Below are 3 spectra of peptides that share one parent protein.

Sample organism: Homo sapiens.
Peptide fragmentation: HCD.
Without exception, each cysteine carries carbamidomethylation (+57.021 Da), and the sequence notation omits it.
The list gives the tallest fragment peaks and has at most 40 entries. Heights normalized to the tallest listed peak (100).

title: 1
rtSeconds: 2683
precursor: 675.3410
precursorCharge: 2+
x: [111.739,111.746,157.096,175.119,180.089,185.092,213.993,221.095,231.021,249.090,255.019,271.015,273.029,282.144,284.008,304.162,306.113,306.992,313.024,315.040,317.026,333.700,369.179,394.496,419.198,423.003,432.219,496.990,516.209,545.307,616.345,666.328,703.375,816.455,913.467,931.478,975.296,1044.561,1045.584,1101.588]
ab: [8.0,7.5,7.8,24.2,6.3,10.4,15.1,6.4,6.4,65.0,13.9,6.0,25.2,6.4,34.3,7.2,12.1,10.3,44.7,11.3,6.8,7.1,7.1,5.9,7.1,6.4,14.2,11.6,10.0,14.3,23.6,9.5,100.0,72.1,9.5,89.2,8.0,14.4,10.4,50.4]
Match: M(ox)TGLDLSAIQER
Certainty: 99%
Other candidates: -
Peak labels:
175.119  y1
185.092  b2-CH4SO
221.095  a2
249.090  b2
304.162  y2
306.113  b3
419.198  b4
432.219  y3
516.209  b5-H2O
545.307  y4
616.345  y5
666.328  parent-H2O^2
703.375  y6
816.455  y7
913.467  y8-H2O
931.478  y8
1044.561  y9
1101.588  y10

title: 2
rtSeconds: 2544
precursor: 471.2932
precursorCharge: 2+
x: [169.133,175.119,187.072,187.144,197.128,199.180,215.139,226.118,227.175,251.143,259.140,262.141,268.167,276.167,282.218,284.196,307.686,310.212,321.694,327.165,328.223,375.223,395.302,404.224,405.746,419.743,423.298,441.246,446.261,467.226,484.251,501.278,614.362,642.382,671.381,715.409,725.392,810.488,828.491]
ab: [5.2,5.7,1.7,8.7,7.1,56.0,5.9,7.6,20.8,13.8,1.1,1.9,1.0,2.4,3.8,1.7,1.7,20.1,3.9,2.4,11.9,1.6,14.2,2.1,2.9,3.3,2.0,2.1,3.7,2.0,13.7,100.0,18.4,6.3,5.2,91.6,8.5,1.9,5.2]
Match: LLTLPQTR
Certainty: 99%
Other candidates: -
Peak labels:
175.119  y1
187.144  int(LT-CO)
197.128  int(LT-H2O)
199.180  a2
215.139  int(LT)
226.118  int(PQ)
227.175  b2
251.143  y4^2
259.140  y2-NH3
276.167  y2
307.686  y5^2
310.212  b3-H2O
327.165  int(PQT)
328.223  b3
404.224  y3
405.746  y7-H2O^2
423.298  b4-H2O
484.251  y4-NH3
501.278  y4
614.362  y5
715.409  y6
810.488  y7-H2O
828.491  y7

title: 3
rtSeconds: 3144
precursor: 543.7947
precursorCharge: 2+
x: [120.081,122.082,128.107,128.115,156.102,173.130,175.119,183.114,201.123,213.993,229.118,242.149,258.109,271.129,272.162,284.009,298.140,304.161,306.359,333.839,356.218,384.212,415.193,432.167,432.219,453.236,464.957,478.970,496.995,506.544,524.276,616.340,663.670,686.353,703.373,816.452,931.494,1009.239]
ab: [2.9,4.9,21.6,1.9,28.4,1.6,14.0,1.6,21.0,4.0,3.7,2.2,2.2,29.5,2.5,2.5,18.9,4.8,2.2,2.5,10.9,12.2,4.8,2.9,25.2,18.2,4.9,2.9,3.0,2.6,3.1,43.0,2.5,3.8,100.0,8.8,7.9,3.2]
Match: (ac)-LDLSAIQER
Certainty: 99%
Other candidates: -
Peak labels:
128.107  a1
156.102  b1
173.130  int(LS-CO)
175.119  y1
183.114  int(LS-H2O)
201.123  int(LS)
229.118  int(DL)
242.149  int(IQ)
258.109  int(QE)
271.129  b2
272.162  int(LSA)
304.161  y2
356.218  a3
384.212  b3
415.193  y3-NH3
432.219  y3
453.236  b4-H2O
524.276  b5-H2O
616.340  y5
686.353  y6-NH3
703.373  y6
816.452  y7

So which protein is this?
Lymphocyte transmembrane adapter 1 (LAX1, Q8IWV1).

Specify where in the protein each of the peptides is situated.
LLTLPQTR (79-86), MTGLDLSAIQER (271-282), LDLSAIQER (274-282).

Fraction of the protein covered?
Sequence coverage is 5% (20 of 398 residues).